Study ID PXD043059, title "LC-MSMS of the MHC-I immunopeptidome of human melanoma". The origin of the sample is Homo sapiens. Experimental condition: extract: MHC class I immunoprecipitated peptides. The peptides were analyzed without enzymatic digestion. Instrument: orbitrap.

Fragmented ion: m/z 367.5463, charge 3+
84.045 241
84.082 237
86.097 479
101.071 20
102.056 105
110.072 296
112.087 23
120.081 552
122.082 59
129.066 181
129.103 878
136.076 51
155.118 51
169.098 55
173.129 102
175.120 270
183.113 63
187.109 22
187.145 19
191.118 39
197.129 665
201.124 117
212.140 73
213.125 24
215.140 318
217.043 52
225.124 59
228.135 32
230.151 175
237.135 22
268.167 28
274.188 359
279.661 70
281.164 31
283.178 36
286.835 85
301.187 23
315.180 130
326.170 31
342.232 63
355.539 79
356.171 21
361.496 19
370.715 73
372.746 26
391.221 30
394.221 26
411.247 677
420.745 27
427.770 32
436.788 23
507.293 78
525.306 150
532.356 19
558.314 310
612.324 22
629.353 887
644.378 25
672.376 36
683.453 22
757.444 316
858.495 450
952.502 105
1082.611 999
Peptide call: EITKAFHVR (99%)
Formula: C50H81N15O13 | Precursor mass error: +2.9 ppm | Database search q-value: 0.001 | Neutral mass: 1099.617 Da | Order not fixed by the main ion series: E1-I2
Annotation: imm. E-H2O (84.045); imm. K-NH3 (84.082); imm. L/I (86.097); a(1) (102.056); imm. H (110.072); imm. R-NH3 (112.087); imm. F (120.081); y(1) (175.120); internal-TK-H2O (212.140); a(2) (215.140); b(2)-H2O (225.124); internal-TK (230.151); internal-HV (237.135); y(2) (274.188); y(4)(2+) (279.661); internal-TKA-H2O (283.178); y(7)(3+) (286.835); internal-TKA (301.187); y(5)(2+) (315.180); b(3)-H2O (326.170); internal-AFH (356.171); y(6)-NH3(2+) (370.715); y(3)-NH3 (394.221); y(3) (411.247); y(7)-H2O(2+) (420.745); b(5)-H2O (525.306); y(4) (558.314); y(5)-NH3 (612.324); y(5) (629.353); b(6)-H2O (672.376); y(6) (757.444); y(7) (858.495)